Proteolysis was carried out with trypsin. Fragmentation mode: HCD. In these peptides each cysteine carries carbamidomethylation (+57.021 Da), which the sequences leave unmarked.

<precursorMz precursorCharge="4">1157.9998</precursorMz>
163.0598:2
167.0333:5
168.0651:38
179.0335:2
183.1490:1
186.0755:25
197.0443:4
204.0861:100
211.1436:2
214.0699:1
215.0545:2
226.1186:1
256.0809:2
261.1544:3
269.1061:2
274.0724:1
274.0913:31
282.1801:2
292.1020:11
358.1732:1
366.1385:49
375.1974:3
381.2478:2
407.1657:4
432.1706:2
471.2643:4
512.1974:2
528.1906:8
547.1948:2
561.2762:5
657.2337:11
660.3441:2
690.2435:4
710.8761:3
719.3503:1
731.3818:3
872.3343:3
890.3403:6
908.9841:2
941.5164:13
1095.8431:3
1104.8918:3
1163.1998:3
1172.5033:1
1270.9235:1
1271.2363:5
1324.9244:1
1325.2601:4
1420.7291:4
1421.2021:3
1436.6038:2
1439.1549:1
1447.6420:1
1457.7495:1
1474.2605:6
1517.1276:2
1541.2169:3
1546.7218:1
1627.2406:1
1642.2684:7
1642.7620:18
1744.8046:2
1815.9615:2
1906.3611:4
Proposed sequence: MHYDQSQPPYYNVTAMNVPIAVWNGGK, glycosylated (about 1549 Da of glycan, composition uncertain)
Match probability: 90%
Fragment assignments: 168.0651 HexNAc-2H2O oxonium, 183.1490 internal-PI-CO, 186.0755 HexNAc-H2O oxonium, 204.0861 HexNAc oxonium, 211.1436 internal-PI, 226.1186 internal-QP, 261.1544 y3, 269.1061 b2, 274.0913 NeuAc-H2O oxonium, 282.1801 internal-PIA, 292.1020 NeuAc oxonium, 358.1732 y4-NH3, 366.1385 HexHexNAc oxonium, 375.1974 y4, 381.2478 internal-VPIA, 432.1706 b3, 471.2643 y9^2+, 528.1906 Hex2HexNAc oxonium, 547.1948 b4, 561.2762 y5, 657.2337 HexHexNAcNeuAc oxonium, 660.3441 y6, 731.3818 y7, 872.3343 b7-H2O, 890.3403 b7, 941.5164 y9, 1324.9244 Y5^3+, 1325.2601 Y5^3+ 13C, 1439.1549 b25^2+, 1457.7495 y14, 1642.2684 Y1^2+, 1642.7620 Y1^2+ 13C